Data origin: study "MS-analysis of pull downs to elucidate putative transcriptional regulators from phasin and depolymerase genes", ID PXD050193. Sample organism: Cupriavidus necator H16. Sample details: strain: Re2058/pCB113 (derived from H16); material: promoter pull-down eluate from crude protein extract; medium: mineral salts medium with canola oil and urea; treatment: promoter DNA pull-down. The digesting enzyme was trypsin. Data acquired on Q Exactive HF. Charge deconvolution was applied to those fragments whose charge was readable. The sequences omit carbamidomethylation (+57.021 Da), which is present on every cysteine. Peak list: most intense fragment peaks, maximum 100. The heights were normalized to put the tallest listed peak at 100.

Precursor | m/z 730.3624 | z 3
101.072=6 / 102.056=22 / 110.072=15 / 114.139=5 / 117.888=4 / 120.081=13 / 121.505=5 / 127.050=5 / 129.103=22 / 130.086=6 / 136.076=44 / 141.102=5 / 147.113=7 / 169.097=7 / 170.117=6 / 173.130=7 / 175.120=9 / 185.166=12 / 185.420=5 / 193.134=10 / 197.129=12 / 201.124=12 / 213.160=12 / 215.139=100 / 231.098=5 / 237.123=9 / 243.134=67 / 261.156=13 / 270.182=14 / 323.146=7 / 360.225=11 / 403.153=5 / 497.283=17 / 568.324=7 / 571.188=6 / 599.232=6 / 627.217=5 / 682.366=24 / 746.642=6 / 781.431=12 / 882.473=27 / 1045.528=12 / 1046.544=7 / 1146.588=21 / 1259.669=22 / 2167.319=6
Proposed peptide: LEADGDETVLTYTVNAHVGGK (confidence 99%)
PTMs: none
Elemental formula: C94H149N25O35
Calculated monoisotopic mass: 2188.0648 Da
Source protein: Carbon monoxide dehydrogenase (coxG1, Q0KEI7)
Species: Cupriavidus necator
Order taken from the database: L1-E2, A3-V9
Peak labels:
m/z 147.11: y1
m/z 261.16: y3
m/z 360.23: y4
m/z 497.28: y5
m/z 568.32: y6
m/z 682.37: y7
m/z 781.43: y8
m/z 882.47: y9
m/z 1045.53: y10
m/z 1146.59: y11
m/z 1259.67: y12
m/z 243.13: b2
m/z 129.10: y1-H2O
m/z 130.09: y1-NH3
m/z 215.14: a2
m/z 173.13: int TV-CO
m/z 185.17: int VL-CO
m/z 201.12: int TV
m/z 213.16: int VL
m/z 231.10: int ET
m/z 323.15: int NAH
m/z 102.06: imm E
m/z 110.07: imm H
m/z 136.08: imm Y